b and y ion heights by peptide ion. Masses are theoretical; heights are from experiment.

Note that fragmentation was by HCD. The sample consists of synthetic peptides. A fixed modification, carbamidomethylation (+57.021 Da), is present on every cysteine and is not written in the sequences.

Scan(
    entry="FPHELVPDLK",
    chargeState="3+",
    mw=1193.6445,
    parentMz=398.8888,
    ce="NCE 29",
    mz=[147.113, 191.597, 236.642, 245.128, 256.119, 260.197, 286.176, 312.661, 375.224, 382.187, 472.277, 475.769, 511.230, 524.295, 571.345, 624.314, 684.429, 723.382, 813.472],
    relInt=[17, 1, 35, 2, 5, 74, 2, 8, 16, 6, 100, 14, 21, 23, 6, 46, 3, 10, 7],
    annotation=["y1", "b3++", "y4++", "b2", "b4++", "y2", "y5++", "b5++", "y3", "b3", "y4", "y8++", "b4", "y9++", "y5", "b5", "y6", "b6", "y7"]
)

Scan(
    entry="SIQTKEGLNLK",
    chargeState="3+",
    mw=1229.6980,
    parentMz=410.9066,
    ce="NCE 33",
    mz=[147.113, 201.123, 260.197, 374.240, 401.245, 451.769, 487.324, 515.798, 544.345, 572.340, 673.388, 801.483, 902.531],
    relInt=[100, 35, 63, 40, 19, 17, 9, 10, 73, 4, 100, 49, 19],
    annotation=["y1", "b2", "y2", "y3", "y7++", "y8++", "y4", "y9++", "y5", "y10++", "y6", "y7", "y8"]
)

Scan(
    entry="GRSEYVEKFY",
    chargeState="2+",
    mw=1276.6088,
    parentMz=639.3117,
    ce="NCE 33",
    mz=[182.081, 214.130, 301.162, 329.150, 430.204, 457.245, 475.241, 548.775, 586.287, 593.268, 692.336, 821.379, 949.474],
    relInt=[12, 2, 2, 29, 10, 8, 3, 52, 2, 21, 44, 100, 63],
    annotation=["y1", "b2", "b3", "y2", "b4", "y3", "b8++", "b9++", "y4", "b5", "b6", "b7", "b8"]
)

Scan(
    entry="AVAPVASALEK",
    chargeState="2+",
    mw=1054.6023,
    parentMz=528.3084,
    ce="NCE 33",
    mz=[147.113, 171.113, 242.150, 276.155, 339.203, 389.239, 407.737, 443.256, 460.277, 547.309, 618.346, 717.414, 814.467, 885.504],
    relInt=[6, 67, 14, 5, 4, 6, 100, 13, 6, 18, 70, 41, 73, 33],
    annotation=["y1", "b2", "b3", "y2", "b4", "y3", "y8++", "y9++", "y4", "y5", "y6", "y7", "y8", "y9"]
)

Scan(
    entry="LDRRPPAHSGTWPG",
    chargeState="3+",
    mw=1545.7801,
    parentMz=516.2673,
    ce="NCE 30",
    mz=[173.092, 271.164, 359.171, 385.219, 403.735, 472.265, 541.320, 544.291, 594.815, 659.842, 687.855, 736.381],
    relInt=[100, 1, 2, 1, 1, 3, 3, 4, 39, 1, 67, 2],
    annotation=["y2", "b4++", "y3", "b3", "b7++", "b8++", "b4", "b10++", "b11++", "y12++", "b12++", "b13++"]
)